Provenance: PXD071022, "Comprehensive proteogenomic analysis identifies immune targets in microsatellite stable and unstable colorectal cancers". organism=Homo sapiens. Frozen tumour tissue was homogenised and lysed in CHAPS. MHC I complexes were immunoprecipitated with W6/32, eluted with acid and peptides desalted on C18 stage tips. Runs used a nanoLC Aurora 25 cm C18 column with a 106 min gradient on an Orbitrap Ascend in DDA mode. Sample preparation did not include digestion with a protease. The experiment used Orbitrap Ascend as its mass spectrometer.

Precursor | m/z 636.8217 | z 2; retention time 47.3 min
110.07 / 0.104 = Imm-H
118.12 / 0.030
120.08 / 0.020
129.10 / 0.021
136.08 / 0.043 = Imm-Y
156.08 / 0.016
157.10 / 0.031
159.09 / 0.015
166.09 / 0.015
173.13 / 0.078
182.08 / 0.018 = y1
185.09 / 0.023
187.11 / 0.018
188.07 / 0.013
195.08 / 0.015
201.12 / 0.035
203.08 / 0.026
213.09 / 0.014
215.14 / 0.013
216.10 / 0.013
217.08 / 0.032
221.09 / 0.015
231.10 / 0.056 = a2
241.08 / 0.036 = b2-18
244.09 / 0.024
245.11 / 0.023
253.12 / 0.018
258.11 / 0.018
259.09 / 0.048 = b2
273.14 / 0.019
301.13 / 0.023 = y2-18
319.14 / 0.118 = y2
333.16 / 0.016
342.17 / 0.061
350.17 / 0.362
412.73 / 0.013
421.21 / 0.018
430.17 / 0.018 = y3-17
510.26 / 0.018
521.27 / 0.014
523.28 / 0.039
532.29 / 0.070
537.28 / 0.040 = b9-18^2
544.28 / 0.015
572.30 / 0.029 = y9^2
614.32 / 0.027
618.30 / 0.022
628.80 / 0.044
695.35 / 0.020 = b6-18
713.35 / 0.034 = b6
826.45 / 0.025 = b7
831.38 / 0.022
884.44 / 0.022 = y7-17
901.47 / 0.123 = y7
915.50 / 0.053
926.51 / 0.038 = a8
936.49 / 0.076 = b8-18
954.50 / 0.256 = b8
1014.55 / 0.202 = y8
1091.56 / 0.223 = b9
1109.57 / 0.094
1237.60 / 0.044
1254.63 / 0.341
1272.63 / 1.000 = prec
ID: EELGQRLQHY
How sure: 0.99
Molecular formula: C55H85N17O18
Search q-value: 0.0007
Source protein: Heat shock protein 105 kDa (HSPH1, Q92598)
Protein positions: 717-726
Organism: Homo sapiens
Residues whose order the peaks leave open: G4-R6